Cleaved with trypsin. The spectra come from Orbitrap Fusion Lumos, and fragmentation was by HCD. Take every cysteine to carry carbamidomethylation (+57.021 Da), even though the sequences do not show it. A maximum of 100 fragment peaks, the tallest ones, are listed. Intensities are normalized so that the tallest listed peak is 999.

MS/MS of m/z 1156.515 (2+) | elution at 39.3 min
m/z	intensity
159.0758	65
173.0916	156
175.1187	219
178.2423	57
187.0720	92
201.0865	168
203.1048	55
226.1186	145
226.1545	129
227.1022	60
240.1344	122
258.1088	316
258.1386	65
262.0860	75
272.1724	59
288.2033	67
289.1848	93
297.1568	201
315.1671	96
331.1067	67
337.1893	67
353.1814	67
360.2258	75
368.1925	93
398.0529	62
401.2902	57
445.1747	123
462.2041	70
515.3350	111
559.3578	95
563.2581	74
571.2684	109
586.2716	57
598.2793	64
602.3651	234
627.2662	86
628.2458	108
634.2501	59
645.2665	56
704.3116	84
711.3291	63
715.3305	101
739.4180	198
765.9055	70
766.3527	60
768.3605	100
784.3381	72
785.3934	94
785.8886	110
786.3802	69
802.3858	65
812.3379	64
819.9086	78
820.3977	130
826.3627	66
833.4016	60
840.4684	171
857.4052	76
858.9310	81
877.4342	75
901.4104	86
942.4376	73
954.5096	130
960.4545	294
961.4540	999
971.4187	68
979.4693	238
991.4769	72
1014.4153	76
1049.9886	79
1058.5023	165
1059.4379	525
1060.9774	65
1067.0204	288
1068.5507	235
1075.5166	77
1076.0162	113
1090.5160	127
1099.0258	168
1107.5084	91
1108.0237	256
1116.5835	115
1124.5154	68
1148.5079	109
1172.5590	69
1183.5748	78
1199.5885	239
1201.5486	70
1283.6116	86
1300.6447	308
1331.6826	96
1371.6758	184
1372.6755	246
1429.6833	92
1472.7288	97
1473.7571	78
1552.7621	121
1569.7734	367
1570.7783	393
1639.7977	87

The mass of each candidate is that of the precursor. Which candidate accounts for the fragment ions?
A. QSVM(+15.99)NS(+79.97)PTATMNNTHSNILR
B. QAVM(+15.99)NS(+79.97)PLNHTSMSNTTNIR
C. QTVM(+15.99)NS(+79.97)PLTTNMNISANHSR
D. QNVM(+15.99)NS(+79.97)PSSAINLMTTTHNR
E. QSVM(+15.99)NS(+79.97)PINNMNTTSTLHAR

Option A, QSVM(+15.99)NS(+79.97)PTATMNNTHSNILR. Matched b and y ions: 17 for A, 4 for B, 1 for C, 1 for D and 6 for E.

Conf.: almost certain
Labelled peaks: 175.1187 y1, 288.2033 y2, 297.1568 b3-H2O, 315.1671 b3, 401.2902 y3, 445.1747 b4-NH3, 462.2041 b4, 515.3350 y4, 602.3651 y5, 645.2665 b6-H3PO4, 739.4180 y6, 785.3934 y14^2, 785.8886 y14^2 13C, 819.9086 y15-H3PO4^2, 840.4684 y7, 954.5096 y8, 1068.5507 y9, 1107.5084 parent-H3PO4^2, 1124.5154 parent-CH4SO^2, 1199.5885 y10, 1283.6116 y11-NH3, 1300.6447 y11, 1371.6758 y12, 1372.6755 y12 13C, 1472.7288 y13, 1552.7621 y14-NH3, 1569.7734 y14, 1570.7783 y14 13C